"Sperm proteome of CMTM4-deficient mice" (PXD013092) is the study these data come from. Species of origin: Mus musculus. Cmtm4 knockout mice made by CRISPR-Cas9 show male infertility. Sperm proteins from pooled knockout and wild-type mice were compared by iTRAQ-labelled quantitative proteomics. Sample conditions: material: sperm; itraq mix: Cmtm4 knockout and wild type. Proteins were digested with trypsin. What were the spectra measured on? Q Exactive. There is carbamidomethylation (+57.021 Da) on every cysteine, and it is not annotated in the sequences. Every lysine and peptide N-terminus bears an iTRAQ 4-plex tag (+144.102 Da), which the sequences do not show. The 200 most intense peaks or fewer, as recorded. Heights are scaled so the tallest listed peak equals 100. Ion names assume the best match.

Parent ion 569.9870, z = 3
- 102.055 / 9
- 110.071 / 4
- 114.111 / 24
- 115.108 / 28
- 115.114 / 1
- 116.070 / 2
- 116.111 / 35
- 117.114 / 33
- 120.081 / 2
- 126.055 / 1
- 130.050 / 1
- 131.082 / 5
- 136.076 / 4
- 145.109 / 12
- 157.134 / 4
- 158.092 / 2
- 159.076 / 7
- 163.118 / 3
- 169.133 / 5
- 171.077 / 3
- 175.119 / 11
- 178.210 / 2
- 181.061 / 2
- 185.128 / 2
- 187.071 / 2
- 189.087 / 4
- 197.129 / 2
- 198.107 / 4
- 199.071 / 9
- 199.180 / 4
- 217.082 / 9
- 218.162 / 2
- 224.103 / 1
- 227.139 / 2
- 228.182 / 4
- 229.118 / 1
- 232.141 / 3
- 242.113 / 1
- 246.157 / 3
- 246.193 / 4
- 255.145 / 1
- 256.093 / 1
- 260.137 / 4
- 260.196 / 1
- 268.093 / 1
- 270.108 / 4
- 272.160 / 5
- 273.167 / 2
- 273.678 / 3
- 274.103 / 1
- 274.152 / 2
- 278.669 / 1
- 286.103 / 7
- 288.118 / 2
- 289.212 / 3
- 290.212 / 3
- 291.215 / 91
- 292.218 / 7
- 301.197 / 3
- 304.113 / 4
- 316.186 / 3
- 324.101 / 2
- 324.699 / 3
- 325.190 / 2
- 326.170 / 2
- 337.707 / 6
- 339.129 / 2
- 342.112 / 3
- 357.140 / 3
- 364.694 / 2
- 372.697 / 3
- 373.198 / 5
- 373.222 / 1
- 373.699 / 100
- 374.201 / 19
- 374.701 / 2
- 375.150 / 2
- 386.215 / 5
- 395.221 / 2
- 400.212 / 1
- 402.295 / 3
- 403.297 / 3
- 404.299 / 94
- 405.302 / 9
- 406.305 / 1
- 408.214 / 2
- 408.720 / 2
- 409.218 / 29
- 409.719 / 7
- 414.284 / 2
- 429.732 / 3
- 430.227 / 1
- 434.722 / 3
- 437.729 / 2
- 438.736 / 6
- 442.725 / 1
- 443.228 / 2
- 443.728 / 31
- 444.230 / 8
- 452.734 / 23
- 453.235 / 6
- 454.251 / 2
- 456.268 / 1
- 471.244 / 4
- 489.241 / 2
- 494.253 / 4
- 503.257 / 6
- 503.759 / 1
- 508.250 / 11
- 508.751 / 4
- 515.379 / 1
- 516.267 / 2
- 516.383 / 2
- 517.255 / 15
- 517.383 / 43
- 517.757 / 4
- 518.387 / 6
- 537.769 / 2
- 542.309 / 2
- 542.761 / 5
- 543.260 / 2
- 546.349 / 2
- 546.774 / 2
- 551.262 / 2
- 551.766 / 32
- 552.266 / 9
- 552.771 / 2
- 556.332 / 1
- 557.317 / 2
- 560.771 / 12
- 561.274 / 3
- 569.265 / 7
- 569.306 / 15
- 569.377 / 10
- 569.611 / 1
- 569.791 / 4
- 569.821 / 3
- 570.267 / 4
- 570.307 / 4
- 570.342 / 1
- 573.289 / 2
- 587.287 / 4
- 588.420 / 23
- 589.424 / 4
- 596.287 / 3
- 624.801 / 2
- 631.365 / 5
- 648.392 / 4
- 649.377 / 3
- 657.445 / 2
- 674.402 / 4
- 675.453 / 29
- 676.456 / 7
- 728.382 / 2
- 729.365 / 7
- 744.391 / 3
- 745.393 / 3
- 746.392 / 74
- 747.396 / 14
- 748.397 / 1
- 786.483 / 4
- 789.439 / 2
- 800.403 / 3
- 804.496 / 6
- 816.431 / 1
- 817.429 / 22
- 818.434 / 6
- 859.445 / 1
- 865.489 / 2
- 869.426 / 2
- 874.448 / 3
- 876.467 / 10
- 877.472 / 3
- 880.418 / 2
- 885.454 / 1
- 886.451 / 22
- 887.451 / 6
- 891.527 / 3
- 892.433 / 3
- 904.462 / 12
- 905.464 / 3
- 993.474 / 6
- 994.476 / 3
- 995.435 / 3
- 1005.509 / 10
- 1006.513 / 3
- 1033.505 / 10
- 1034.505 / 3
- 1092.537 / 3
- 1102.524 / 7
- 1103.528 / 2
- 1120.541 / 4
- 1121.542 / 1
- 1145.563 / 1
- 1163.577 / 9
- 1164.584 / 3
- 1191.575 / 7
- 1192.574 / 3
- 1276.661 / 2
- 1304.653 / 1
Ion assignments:
- y1 +K, 291.215
- y2 +L, 404.299
- y3 +L, 517.383
- y4 +A, 588.420
- y5 +S, 675.453
- y6 +E, 804.496
- y7 +S, 891.527
- b5, 631.365
- b5^2+, 316.186
- b6 +D, 746.392
- b6^2+, 373.699
- b7 +A, 817.429
- b7^2+, 409.218
- b8 +S, 904.462
- b8^2+, 452.734
- b9 +E, 1033.505
- b9^2+, 517.255
- b10 +S, 1120.541
- b10^2+, 560.771
- b11 +A, 1191.575
- b11^2+, 596.287
- b12 +L, 1304.653
- y5-18, 657.445
- y6-18, 786.483
- b3-17, 456.268
- b4-18, 556.332
- b4-17, 557.317
- b4-18^2+, 278.669
- b6-18, 728.382
- b6-17, 729.365
- b6-18^2+, 364.694
- b7-17, 800.403
- b7-18^2+, 400.212
- b8-18, 886.451
- b8-18^2+, 443.728
- b9-18^2+, 508.250
- b10-18, 1102.524
- b10-18^2+, 551.766
- b11-18^2+, 587.287
- a7, 789.439
- a8, 876.467
- a9, 1005.509
- a10, 1092.537
- a11, 1163.577
- a12, 1276.661
- int TG-28, 131.082
- int AL-28, 157.134
- int TG, 159.076
- int AL, 185.128
- int DA, 187.071
- int SE-28, 189.087
- int SE-18, 199.071
- int SE, 217.082
- int TGD-18, 256.093
- int ASE-18, 270.108
- int SAL, 272.160
- int TGD, 274.103
- int SES-18, 286.103
- int ASE, 288.118
- int SES, 304.113
- int TTGD, 375.150
- imm. E, 102.055
- tag ion, 145.109
- tag reporter, 114.111
- tag reporter, 115.108
- tag reporter, 115.114
- tag reporter, 116.111
- tag reporter, 117.114
- y1 iso1, 292.218
- b6^2+ iso1, 374.201
- b6^2+ iso2, 374.701
- y2 iso1, 405.302
- y2 iso2, 406.305
- b7^2+ iso1, 409.719
- b8-18^2+ iso1, 444.230
- b8^2+ iso1, 453.235
- b9-18^2+ iso1, 508.751
- b9^2+ iso1, 517.757
- y3 iso1, 518.387
- b10-18^2+ iso1, 552.266
- b10-18^2+ iso2, 552.771
- b10^2+ iso1, 561.274
- y4 iso1, 589.424
- y5 iso1, 676.456
- b6 iso1, 747.396
- b6 iso2, 748.397
- b7 iso1, 818.434
- a8 iso1, 877.472
- b8-18 iso1, 887.451
- b8 iso1, 905.464
- a9 iso1, 1006.513
- b9 iso1, 1034.505
- b10-18 iso1, 1103.528
- b10 iso1, 1121.542
- a11 iso1, 1164.584
- b11 iso1, 1192.574
Plausible peptides:
1. RATTGDASESALLK, 99%
Modified residues: only the fixed ones | Intensity explained: 79% | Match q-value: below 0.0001 | Source protein: Sodium/potassium-transporting ATPase subunit alpha-4 (Atp1a4, Q9WV27) | Position in protein: 456-469 | Protein's organism: Mus musculus | Measured neutral mass: 1706.939 Da | Order not shown by the fragments: R1-G5